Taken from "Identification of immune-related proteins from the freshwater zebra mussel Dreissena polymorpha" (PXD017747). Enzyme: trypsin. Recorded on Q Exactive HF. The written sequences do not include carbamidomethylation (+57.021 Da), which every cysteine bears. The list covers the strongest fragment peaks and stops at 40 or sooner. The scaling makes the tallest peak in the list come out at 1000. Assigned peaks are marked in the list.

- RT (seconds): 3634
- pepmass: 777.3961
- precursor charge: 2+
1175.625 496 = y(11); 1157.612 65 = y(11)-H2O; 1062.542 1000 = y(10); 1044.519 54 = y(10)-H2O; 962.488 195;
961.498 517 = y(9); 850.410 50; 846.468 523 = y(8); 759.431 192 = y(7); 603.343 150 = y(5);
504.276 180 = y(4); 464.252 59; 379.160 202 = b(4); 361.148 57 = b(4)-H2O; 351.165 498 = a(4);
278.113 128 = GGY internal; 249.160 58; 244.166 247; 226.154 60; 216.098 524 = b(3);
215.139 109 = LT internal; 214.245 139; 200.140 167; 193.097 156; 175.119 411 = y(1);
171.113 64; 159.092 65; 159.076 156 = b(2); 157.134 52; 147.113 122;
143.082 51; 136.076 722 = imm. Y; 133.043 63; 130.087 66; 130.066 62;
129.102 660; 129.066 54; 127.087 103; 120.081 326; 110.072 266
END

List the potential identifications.
1. TGGYLTDSGVVSLER (very high, 99%)

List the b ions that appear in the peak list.
b2, b3 and b4.

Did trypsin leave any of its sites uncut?
None present.